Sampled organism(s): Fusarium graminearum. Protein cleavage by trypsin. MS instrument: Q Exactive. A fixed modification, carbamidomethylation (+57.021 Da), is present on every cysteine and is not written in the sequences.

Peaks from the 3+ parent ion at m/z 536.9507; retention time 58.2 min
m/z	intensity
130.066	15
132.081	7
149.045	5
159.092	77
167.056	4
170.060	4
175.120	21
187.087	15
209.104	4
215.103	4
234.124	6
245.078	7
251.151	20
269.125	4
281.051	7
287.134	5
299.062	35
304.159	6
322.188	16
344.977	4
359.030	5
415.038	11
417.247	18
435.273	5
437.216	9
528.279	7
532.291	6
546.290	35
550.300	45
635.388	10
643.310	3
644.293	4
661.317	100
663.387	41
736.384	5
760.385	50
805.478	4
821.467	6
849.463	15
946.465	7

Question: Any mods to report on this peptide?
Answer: Nope.

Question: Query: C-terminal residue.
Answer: Arginine (R)

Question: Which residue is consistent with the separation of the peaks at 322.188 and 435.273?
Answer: The observed gap, 113.085, agrees with the residue mass of leucine or isoleucine (L/I), 113.084.

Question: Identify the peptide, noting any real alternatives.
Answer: LHALDIWVDELER (very high, 99%)

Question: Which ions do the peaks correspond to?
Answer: imm W 159.092, y1 175.120, internal-HA 209.104, internal-VD 215.103, internal-DE 245.078, b2 251.151, y2-NH3 287.134, y2 304.159, b3 322.188, y3 417.247, b4 435.273, internal-HALD 437.216, y4-H2O 528.279, y4 546.290, b5 550.300, a6 635.388, y5-H2O 643.310, y5-NH3 644.293, y5 661.317, b6 663.387, y6 760.385, a7 821.467, b7 849.463, y7 946.465

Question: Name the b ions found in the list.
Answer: b2, b3, b4, b5, b6 and b7.

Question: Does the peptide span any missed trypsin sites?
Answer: No site was missed.